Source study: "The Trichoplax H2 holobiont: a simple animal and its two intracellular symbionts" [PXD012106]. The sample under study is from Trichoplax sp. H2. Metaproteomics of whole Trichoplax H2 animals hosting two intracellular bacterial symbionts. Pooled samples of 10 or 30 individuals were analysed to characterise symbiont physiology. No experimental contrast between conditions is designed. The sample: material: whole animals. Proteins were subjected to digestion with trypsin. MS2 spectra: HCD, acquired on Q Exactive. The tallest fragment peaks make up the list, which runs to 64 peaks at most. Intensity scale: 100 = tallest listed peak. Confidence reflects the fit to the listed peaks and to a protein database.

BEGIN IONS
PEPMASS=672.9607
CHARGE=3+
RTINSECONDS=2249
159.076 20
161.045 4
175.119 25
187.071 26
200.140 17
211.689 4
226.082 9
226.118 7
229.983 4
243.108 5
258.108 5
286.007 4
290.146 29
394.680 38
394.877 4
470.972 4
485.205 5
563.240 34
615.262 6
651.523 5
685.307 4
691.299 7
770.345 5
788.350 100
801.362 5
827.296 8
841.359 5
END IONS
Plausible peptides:
- DAAKPEC[Carbamidomethyl]SQNQPQGTDDR, highly likely, 90%
Modified residues: carbamidomethylation on C7 | Chemical formula: C78H125N27O34S | Calculated mass: 2015.8603 Da | Intensity explained: 85% | Bonds covered: 7 of 17 | Measured neutral mass: 2015.860 Da | Specificity: one end was not made by the enzyme | Residues whose order the peaks leave open: D1-A2, K4-Q11, G14-D16
Marked peaks: 159.076: a2; 175.119: y1; 187.071: b2; 200.140: int AK; 226.118: int QP; 243.108: int QN; 258.108: b3; 290.146: y2; 394.680: y7²⁺; 485.205: b9-H2O²⁺; 563.240: y5; 615.262: b11²⁺; 691.299: y6; 770.345: y7-H2O; 788.350: y7